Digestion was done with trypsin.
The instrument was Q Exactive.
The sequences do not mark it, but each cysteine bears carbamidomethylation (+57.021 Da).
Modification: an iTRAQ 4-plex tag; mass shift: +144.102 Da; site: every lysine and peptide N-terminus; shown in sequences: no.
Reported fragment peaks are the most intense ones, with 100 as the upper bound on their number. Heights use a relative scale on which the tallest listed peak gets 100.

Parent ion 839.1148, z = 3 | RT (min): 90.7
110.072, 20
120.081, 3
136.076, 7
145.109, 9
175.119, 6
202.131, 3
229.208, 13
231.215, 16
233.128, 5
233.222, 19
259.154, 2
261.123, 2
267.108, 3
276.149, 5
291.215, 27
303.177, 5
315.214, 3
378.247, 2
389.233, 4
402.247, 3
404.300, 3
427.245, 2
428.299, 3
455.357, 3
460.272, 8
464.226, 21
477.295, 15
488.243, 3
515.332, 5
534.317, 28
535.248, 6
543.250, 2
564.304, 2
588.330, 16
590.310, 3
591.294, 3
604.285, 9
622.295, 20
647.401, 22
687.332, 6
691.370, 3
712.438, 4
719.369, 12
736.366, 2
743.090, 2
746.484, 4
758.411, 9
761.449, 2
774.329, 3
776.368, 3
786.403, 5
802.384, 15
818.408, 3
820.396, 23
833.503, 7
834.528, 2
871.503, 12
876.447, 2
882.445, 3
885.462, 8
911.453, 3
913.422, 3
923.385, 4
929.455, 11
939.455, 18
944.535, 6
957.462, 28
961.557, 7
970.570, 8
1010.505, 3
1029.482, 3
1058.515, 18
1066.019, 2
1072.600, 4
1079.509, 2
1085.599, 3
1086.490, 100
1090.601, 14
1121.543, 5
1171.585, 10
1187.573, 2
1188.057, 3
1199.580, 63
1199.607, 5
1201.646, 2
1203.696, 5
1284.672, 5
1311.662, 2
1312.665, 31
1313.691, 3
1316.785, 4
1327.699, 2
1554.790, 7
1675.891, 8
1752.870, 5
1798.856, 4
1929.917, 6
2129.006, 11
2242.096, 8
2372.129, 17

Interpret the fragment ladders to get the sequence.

From precursor m/z 839.1148 and charge 3+, the neutral mass comes to 2514.323 Da.

y series, reading in from the C-terminus, initial value water plus a proton (19.018):
y1 291.215: +272.197 = K(+144.10)
y2 477.295: +186.080 = W
y3 534.317: +57.022 = G
y4 647.401: +113.084 = L/I
y6 833.503: +186.102 = a gap that may be S + V (this step gives no order)
y7 961.557: +128.054 = Q
y8 1090.601: +129.044 = E
y9 1203.696: +113.095 = L/I
From the last y ion up to MH+: 1311.63 = a stretch that the mass alone does not identify

Reading from the N-terminal end, the b series starts at a proton (1.007):
b1 202.131: +201.124 = G with the terminal +144.10
b3 464.226: +262.095 = a gap that may be D + F, or M + M (this step gives no order)
b5 622.295: +158.069 = a gap that may be A + S, or G + T (this step gives no order)
b7 820.396: +198.101 = a gap that may be P + T (this step gives no order)
b8 957.462: +137.066 = H
b9 1086.490: +129.028 = E
b10 1199.580: +113.090 = L/I
b11 1312.665: +113.085 = L/I
b13 1554.790: +242.125 = a gap that may be E + L/I (this step gives no order)

Sequence with mass gaps: G[262.095 Da][158.069 Da][198.101 Da]HELLLEQ[186.102 Da]LGWK. L = Leu or Ile.

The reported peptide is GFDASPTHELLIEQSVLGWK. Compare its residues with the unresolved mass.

FD weighs 262.095, for the gap of 262.095.
AS weighs 158.069, for the gap of 158.069.
PT weighs 198.100, for the gap of 198.101.
SV weighs 186.100, for the gap of 186.102.
Total: 2514.336 Da calculated, 2514.323 Da from the precursor.

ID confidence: 90%
Annotated peaks: 110.072 (imm. H) | 120.081 (imm. F) | 145.109 (cleaved tag) | 202.131 (b1) | 267.108 (internal-HE) | 291.215 (y1) | 460.272 (y2-NH3) | 464.226 (b3) | 477.295 (y2) | 534.317 (y3) | 591.294 (b10-H2O++) | 604.285 (b5-H2O) | 622.295 (b5) | 647.401 (y4) | 802.384 (b7-H2O) | 820.396 (b7) | 833.503 (y6) | 876.447 (b15-H2O++) | 929.455 (a8) | 944.535 (y7-NH3) | 957.462 (b8) | 961.557 (y7) | 1072.600 (y8-H2O) | 1086.490 (b9) | 1090.601 (y8) | 1171.585 (a10) | 1199.580 (b10) | 1203.696 (y9) | 1284.672 (a11) | 1312.665 (b11) | 1554.790 (b13) | 1752.870 (b15-NH3)